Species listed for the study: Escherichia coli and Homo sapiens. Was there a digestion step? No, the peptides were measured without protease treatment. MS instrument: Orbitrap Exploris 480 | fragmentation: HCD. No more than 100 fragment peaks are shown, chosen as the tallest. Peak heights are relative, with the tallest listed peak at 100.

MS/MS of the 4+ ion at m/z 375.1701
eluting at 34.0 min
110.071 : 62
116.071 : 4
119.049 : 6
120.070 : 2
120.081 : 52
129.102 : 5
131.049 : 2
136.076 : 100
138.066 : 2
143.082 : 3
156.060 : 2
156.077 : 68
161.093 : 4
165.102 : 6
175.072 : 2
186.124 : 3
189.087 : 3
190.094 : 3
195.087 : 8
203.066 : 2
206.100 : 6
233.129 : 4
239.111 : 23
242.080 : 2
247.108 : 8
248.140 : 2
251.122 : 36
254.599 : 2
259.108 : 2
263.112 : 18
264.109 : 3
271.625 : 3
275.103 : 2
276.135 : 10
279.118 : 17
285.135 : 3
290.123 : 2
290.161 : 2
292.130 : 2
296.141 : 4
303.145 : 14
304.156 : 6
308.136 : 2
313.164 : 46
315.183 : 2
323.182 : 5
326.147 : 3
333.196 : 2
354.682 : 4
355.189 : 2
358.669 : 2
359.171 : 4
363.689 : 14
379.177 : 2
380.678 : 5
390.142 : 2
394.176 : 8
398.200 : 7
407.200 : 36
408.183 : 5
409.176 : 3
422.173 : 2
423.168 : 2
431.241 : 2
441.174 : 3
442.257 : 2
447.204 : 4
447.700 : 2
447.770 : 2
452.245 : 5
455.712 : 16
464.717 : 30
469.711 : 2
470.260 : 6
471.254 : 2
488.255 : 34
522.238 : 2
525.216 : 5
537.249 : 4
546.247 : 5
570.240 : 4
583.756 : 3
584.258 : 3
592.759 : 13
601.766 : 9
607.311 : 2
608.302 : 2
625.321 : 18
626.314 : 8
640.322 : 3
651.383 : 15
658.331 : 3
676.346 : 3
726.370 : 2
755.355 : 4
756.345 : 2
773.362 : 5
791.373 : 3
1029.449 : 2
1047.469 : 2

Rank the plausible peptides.
MFQYDSTHGKFH (near certain)

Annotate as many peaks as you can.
{"110.071": "H immonium", "120.081": "F immonium", "136.076": "Y immonium", "138.066": "y1-H2O", "156.077": "y1", "161.093": "internal ST-CO", "175.072": "internal DS-CO", "186.124": "internal GK", "189.087": "internal ST", "195.087": "internal HG", "203.066": "internal DS", "248.140": "internal FQ-CO", "251.122": "a2", "276.135": "internal FQ", "279.118": "b2", "285.135": "y2-H2O", "292.130": "internal QY", "303.145": "y2", "308.136": "internal STH-H2O", "313.164": "y5^2", "323.182": "internal HGK", "326.147": "internal STH", "354.682": "y6-H2O^2", "363.689": "y6^2", "379.177": "a3", "398.200": "y7-H2O^2", "407.200": "y7^2", "431.241": "y3", "441.174": "internal DSTH", "455.712": "y8-H2O^2", "464.717": "y8^2", "488.255": "y4", "525.216": "b9-H2O^2", "537.249": "y9-H2O^2", "546.247": "y9^2", "570.240": "b4", "601.766": "y10-NH3^2", "608.302": "y5-NH3", "625.321": "y5", "726.370": "y6"}